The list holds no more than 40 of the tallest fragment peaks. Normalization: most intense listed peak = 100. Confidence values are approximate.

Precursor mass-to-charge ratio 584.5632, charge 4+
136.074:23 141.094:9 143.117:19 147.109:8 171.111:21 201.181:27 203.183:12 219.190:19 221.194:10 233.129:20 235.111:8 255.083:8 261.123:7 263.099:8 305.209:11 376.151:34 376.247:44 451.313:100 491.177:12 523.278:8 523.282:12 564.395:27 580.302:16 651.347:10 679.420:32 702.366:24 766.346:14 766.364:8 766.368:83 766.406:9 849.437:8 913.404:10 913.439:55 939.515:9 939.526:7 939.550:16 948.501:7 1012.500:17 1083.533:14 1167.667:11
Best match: (itraq8)-AM(ox)GADFVAVVDPYDIK(itraq8), 99%
Modified residues: an iTRAQ 8-plex tag on the N-terminus, oxidation on M2 and an iTRAQ 8-plex tag on K16
Formula: C92[13C]14H167N23[15N]2O31S
Calculated monoisotopic mass: 2334.2391 Da
Intensity explained: 74%
Bonds covered: 12 of 15
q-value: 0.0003
Protein: Indolepyruvate oxidoreductase subunit IorA (TEU_00505, A0A097QR43)
Taxon: Thermococcus eurythermalis
Neutral mass: 2334.224 Da
Stretches of unproven order: V9-D11, P12-Y13
What each peak is:
136.074 23 immonium Y
141.094 9 ?
143.117 19 VA-28 internal
147.109 8 ?
171.111 21 VA internal
201.181 27 ?
203.183 12 ?
219.190 19 ?
221.194 10 ?
233.129 20 PY-28 internal
235.111 8 ?
255.083 8 ?
261.123 7 PY internal
263.099 8 DF internal
305.209 11 whole tag
376.151 34 ?
376.247 44 b1
451.313 100 y1
491.177 12 DPYD internal
523.278 8 ?
523.282 12 b2
564.395 27 y2
580.302 16 b3
651.347 10 b4
679.420 32 y3
702.366 24 b5-64
766.346 14 ?
766.364 8 ?
766.368 83 b5
766.406 9 ?
849.437 8 b6-64
913.404 10 ?
913.439 55 b6
939.515 9 ?
939.526 7 ?
939.550 16 y5
948.501 7 b7-64
1012.500 17 b7
1083.533 14 b8
1167.667 11 ?

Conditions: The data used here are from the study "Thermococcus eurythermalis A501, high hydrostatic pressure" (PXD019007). The sample originates from Thermococcus eurythermalis. Cells lysed in urea/thiourea/CHAPS, reduced, alkylated, acetone precipitated, trypsin digested, 8-plex iTRAQ labelled, pooled, SCX fractionated into 20 fractions; nano-LC C18 35 min gradient, TripleTOF 5600 IDA. The sample: strain: A501; material: cells; medium: Thermococcales rich medium; genome: CP008887-CP008888. Protein cleavage by trypsin. Instrument | TripleTOF 5600.